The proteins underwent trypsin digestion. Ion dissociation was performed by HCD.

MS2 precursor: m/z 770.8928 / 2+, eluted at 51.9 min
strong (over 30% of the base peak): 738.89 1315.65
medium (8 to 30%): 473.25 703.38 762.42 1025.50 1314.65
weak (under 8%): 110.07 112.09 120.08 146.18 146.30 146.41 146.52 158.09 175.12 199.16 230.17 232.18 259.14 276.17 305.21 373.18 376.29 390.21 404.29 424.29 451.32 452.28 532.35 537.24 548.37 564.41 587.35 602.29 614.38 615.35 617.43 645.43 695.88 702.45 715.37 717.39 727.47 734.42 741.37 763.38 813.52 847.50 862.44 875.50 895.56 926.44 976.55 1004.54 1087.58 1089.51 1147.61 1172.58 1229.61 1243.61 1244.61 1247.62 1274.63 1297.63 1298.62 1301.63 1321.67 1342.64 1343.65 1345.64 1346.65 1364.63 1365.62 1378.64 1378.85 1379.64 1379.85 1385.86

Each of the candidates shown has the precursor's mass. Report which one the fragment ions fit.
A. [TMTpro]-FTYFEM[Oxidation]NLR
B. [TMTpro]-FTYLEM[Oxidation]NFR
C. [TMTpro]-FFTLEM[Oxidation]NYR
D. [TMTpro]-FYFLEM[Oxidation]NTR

Selected: D, [TMTpro]-FYFLEM[Oxidation]NTR. In terms of matched b and y ions, the counts are 3 for A, 3 for B, 3 for C and 11 for D.

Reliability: high, 99%
Identified fragments: 112.09 is imm R-NH3 | 120.08 is imm F | 158.09 is y1-NH3 | 175.12 is y1 | 259.14 is y2-NH3 | 276.17 is y2 | 305.21 is whole tag | 373.18 is y3-NH3 | 390.21 is y3 | 424.29 is a1 | 452.28 is b1 | 473.25 is y4-CH4SO | 537.24 is y4 | 587.35 is a2 | 602.29 is y5-CH4SO | 615.35 is b2 | 715.37 is y6-CH4SO | 734.42 is a3 | 738.89 is parent-CH4SO^2 | 762.42 is b3 | 847.50 is a4 | 862.44 is y7-CH4SO | 875.50 is b4 | 926.44 is y7 | 976.55 is a5 | 1004.54 is b5 | 1025.50 is y8-CH4SO | 1087.58 is b6-CH4SO | 1089.51 is y8 | 1247.62 is b7-H2O